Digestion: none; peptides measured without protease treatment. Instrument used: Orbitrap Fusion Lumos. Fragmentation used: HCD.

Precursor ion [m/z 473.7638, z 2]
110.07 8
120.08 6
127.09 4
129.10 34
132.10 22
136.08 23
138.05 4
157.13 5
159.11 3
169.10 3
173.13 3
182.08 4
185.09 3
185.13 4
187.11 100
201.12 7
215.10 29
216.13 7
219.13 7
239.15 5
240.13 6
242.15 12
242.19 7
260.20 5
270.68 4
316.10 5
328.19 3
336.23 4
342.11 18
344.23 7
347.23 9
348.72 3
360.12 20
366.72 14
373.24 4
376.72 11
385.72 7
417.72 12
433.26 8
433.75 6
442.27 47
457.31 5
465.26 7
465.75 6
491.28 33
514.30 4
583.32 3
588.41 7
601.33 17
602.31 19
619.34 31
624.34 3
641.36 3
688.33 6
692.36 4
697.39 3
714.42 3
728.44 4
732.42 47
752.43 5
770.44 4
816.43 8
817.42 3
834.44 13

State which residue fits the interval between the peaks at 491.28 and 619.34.
Here the gap is 128.06, a match for glutamine (Q) with its residue mass of 128.06.

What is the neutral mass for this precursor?
945.513 Da, which is the difference m/z − 1.00728 multiplied by 2.

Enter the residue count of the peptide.
9 amino acid residues.

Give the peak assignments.
132.10 y1+ +L, 219.13 y2+ +S, 491.28 y5+ +KGS, 619.34 y6+ +Q, 732.42 y7+ +I, 366.72 y7++, 215.10 b2+ +DV, 328.19 b3+ +I, 641.36 b6+ +QKG, 201.12 y2-H2O+, 601.33 y6-H2O+, 602.31 y6-NH3+, 714.42 y7-H2O+, 624.34 b6-NH3+, 187.11 a2+, 242.15 int(IQ)

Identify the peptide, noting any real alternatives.
DVIQKGSSL
Probability correct: 99%
Next best: n/a

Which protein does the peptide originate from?
Centrosomal protein of 85 kDa (CEP85, Q6P2H3), residues 21 to 29.

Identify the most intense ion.
m/z 187.11 = a2+; the first 2 residues (DV), charge 1+, minus CO.